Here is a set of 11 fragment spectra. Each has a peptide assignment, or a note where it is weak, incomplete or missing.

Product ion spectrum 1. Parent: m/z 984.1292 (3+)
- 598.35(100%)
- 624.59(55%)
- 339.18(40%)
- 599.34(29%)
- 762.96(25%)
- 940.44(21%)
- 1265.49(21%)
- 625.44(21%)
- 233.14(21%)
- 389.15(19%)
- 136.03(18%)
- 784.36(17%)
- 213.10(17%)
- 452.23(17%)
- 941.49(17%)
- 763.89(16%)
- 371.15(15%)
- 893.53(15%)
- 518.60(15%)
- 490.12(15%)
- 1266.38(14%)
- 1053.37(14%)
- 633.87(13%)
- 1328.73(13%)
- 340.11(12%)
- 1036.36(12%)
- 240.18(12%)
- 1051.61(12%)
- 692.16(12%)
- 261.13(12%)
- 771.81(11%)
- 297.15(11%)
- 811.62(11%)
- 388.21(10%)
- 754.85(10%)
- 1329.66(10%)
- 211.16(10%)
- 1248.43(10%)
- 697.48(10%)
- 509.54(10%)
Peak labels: 598.35 (y5); 624.59 (b11-H3PO4^2); 599.34 (y5 13C); 762.96 (b13-H3PO4^2); 940.44 (y9); 233.14 (b4^2); 136.03 (immonium Y); 784.36 (y7); 371.15 (y3-NH3); 518.60 (b9-H3PO4^2); 1328.73 (y12); 1036.36 (y18^2); 1051.61 (y10-NH3); 388.21 (y3); 754.85 (b12^2); 1329.66 (y12 13C); 697.48 (y6)
Candidate sequences: {"QQAHREESS[Phospho]PDYNPYQGVSVPLQLK": "uncertain", "QQAHREESSPDY[Phospho]NPYQGVSVPLQLK": "outside chance", "QQAHREES[Phospho]SPDYNPYQGVSVPLQLK": "outside chance"}

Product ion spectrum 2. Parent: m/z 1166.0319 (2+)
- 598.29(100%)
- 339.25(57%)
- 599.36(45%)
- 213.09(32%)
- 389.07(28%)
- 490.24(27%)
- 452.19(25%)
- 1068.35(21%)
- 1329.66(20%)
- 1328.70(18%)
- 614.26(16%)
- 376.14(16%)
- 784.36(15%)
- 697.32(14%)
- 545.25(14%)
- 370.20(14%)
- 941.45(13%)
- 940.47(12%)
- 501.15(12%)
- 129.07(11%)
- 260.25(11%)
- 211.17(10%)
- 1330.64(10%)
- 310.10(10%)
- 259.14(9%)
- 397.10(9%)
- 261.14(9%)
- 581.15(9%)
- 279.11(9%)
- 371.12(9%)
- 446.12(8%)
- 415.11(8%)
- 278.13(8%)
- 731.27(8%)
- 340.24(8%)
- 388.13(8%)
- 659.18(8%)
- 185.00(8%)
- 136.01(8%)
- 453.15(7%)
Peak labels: -
Candidate sequences: unassigned

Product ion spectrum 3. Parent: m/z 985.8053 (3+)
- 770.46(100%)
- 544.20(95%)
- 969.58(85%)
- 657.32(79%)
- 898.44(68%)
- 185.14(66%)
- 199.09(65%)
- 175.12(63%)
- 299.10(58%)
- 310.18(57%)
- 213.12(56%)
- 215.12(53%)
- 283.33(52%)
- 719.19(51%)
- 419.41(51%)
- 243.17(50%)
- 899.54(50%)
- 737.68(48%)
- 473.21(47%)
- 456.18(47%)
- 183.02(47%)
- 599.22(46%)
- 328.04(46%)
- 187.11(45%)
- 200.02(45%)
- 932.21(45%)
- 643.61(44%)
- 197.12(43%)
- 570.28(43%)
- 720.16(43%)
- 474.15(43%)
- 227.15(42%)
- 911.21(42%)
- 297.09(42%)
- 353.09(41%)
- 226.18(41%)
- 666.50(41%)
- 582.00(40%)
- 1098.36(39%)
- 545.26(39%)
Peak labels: -
Candidate sequences: unassigned

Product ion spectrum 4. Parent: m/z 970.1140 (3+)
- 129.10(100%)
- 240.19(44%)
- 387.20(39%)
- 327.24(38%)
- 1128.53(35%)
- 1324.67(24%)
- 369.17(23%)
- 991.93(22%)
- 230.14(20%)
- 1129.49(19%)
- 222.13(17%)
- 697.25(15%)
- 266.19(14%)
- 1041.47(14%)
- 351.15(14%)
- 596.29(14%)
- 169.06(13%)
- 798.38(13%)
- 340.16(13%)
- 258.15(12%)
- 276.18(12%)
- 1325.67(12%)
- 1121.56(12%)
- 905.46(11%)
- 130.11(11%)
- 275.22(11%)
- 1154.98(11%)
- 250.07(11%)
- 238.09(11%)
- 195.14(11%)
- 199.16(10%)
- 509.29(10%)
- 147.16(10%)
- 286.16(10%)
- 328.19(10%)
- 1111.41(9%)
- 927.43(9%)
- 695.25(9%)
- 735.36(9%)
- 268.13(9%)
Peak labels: 129.10 (y1-H2O); 240.19 (b2-H2O); 387.20 (b3); 1128.53 (y10); 1324.67 (y12); 369.17 (b3-H2O); 991.93 (b17^2); 230.14 (a2); 1129.49 (y10 13C); 697.25 (y6 or y13-H3PO4^2); 1041.47 (y9); 596.29 (y5); 798.38 (y7); 258.15 (b2); 1325.67 (y12 13C); 1121.56 (b10-H3PO4); 905.46 (b8-H2O); 275.22 (y2); 509.29 (y4); 147.16 (y1); 1111.41 (y10-NH3); 927.43 (y8); 695.25 (b6-H2O)
Candidate sequences: {"EKEPTKPLES[Phospho]PTS[Phospho]PVSNETTSSFKK": "uncertain", "EKEPTKPLESPT[Phospho]S[Phospho]PVSNETTSSFKK": "outside chance", "EKEPTKPLES[Phospho]PT[Phospho]SPVSNETTSSFKK": "outside chance", "EKEPT[Phospho]KPLESPTS[Phospho]PVSNETTSSFKK": "outside chance"}

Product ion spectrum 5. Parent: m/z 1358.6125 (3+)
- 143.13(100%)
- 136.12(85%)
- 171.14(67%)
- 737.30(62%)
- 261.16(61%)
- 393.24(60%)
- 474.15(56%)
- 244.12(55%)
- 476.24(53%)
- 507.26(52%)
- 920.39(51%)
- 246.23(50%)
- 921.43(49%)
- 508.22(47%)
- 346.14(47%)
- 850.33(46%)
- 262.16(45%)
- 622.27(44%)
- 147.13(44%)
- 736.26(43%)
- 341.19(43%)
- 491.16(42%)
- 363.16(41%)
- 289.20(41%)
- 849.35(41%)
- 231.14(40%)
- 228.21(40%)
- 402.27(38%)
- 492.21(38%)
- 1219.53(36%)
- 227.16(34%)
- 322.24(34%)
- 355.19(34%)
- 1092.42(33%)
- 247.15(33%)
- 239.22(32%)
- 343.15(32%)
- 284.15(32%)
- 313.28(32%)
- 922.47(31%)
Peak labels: -
Candidate sequences: unassigned

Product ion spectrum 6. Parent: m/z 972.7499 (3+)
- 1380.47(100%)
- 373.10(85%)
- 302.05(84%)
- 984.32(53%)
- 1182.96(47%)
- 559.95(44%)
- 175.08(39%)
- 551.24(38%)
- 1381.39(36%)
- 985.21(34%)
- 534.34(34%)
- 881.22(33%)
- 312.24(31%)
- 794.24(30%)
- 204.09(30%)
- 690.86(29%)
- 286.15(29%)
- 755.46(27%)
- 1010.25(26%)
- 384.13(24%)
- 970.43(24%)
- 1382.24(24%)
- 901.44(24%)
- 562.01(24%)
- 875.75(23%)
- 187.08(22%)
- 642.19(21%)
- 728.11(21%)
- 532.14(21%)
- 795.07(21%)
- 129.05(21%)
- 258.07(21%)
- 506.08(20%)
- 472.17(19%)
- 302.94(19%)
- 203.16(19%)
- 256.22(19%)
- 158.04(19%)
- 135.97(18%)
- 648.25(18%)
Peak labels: -
Candidate sequences: no peptide assigned

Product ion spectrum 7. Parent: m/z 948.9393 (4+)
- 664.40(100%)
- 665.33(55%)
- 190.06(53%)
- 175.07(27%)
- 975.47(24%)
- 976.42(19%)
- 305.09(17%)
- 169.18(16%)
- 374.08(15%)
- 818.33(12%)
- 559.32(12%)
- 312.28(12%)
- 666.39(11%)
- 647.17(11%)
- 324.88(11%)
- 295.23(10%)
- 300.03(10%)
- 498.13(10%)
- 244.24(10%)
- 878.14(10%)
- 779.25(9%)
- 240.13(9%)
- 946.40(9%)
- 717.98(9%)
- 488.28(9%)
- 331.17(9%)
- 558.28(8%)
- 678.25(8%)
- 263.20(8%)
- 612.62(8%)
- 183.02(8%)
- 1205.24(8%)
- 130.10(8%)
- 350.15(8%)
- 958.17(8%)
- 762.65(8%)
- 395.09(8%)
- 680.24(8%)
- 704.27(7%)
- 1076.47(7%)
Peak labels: -
Candidate sequences: none found

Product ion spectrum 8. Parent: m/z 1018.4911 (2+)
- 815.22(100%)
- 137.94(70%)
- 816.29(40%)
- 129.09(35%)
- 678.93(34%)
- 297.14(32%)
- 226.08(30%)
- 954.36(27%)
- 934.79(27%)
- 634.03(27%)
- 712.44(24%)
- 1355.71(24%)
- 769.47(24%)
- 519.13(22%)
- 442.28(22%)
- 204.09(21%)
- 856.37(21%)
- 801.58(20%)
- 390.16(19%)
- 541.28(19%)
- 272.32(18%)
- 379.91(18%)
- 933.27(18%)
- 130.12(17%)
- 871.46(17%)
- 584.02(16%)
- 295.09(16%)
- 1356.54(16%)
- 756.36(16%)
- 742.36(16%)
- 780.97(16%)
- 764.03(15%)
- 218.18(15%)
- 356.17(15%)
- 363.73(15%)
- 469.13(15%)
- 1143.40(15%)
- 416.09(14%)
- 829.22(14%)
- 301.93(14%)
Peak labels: -
Candidate sequences: no reliable match

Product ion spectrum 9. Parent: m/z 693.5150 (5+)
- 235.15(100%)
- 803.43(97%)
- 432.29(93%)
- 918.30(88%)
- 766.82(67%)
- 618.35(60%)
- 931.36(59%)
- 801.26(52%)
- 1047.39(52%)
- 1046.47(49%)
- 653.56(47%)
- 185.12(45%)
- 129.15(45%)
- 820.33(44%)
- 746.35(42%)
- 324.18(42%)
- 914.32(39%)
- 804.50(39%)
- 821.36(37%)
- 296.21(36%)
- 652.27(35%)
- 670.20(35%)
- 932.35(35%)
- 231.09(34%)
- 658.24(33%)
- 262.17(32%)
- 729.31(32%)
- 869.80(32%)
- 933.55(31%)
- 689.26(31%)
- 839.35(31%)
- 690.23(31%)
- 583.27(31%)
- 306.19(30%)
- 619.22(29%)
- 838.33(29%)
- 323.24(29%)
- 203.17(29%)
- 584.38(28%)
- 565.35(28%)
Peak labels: -
Candidate sequences: not identified

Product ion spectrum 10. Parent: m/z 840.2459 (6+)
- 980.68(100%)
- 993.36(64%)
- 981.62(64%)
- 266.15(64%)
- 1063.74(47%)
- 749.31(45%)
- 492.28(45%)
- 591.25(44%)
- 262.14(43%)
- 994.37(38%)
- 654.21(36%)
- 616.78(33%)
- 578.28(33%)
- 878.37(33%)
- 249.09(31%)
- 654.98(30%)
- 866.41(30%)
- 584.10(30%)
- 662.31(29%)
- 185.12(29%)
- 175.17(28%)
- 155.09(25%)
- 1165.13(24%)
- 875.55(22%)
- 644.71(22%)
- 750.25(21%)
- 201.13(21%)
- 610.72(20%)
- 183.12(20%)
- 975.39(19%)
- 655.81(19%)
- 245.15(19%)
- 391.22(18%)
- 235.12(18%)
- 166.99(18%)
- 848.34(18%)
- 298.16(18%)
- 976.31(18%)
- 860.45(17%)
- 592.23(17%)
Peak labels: -
Candidate sequences: no reliable match

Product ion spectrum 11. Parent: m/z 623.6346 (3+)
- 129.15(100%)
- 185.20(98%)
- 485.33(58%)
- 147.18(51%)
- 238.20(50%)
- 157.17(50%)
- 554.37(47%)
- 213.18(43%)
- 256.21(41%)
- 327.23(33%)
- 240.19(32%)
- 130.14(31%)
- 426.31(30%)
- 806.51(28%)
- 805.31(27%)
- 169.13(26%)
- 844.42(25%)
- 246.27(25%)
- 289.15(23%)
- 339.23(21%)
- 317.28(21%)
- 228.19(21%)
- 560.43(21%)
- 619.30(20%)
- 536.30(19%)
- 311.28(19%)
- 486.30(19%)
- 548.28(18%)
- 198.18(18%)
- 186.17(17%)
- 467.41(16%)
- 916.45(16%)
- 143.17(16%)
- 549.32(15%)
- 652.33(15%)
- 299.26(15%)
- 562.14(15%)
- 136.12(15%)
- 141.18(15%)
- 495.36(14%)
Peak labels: -
Candidate sequences: unknown

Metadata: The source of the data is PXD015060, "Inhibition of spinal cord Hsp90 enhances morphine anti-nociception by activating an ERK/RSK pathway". Species: Mus musculus. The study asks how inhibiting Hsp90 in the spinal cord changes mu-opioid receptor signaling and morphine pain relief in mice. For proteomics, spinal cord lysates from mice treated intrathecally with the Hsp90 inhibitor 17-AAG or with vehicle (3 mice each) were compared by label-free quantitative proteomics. Spinal cord lysates (100 µg) separated by 10% SDS-PAGE, Coomassie stained, each lane cut into six slices, in-gel trypsin digestion, C18 desalting; LC-MS/MS on Orbitrap Fusion Lumos. Run on Orbitrap Fusion Lumos. Fragments were measured at unit resolution, so match them within 0.5 m/z.